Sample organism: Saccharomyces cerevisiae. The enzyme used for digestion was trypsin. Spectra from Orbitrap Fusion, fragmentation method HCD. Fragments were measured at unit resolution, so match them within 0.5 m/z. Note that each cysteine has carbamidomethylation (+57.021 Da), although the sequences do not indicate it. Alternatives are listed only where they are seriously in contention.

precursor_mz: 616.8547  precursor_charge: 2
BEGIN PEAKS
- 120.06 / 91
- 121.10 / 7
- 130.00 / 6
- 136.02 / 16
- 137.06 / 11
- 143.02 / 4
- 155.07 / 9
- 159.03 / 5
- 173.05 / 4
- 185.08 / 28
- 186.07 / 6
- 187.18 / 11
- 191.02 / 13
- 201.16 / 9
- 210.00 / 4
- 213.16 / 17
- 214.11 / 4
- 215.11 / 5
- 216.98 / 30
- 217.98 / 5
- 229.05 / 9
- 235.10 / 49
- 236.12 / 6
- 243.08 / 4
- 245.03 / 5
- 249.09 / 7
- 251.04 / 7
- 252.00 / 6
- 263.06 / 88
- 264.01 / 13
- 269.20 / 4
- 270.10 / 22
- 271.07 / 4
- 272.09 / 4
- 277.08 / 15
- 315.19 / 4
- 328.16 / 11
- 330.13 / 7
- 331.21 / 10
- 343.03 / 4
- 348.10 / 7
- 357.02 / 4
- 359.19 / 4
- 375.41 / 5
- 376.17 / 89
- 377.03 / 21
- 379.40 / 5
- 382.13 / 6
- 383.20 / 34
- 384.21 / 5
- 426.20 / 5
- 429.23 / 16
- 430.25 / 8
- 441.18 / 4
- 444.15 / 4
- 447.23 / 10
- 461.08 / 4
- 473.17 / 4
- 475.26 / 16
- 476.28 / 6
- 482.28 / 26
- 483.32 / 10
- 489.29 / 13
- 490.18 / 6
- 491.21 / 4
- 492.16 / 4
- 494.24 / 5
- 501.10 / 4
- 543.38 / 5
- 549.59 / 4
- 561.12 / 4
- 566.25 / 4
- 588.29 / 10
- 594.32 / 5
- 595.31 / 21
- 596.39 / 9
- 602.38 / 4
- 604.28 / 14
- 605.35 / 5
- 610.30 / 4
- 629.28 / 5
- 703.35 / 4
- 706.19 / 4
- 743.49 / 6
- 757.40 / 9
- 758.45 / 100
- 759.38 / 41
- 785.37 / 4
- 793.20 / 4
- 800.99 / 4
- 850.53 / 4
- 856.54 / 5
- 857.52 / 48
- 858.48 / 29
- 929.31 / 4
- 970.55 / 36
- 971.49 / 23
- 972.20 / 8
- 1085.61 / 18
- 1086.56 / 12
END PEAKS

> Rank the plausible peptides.
FDLVYLVLDK[Label:13C(6)15N(2)]
How sure: almost certain, 99%

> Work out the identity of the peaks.
Y immonium 136.02; y1 155.07; a2 235.10; b2-H2O 245.03; b2 263.06; y2 270.10; a3 348.10; b3 376.17; b3 iso1 377.03; y3 383.20; y3 iso1 384.21; y7 2+ 429.23; a4 447.23; b4 475.26; b4 iso1 476.28; y4 482.28; y4 iso1 483.32; y5 595.31; y5 iso1 596.39; a5 610.30; y6 758.45; y6 iso1 759.38; b7 850.53; y7 857.52; y7 iso1 858.48; y8 970.55; y8 iso1 971.49; y9 1085.61; y9 iso1 1086.56

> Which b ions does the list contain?
b2, b3, b4 and b7.

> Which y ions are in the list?
y1, y2, y3, y4, y5, y6, y7, y8 and y9.

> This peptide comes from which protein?
DNA replication licensing factor MCM4 (MCM4, P30665), residues 702 to 711.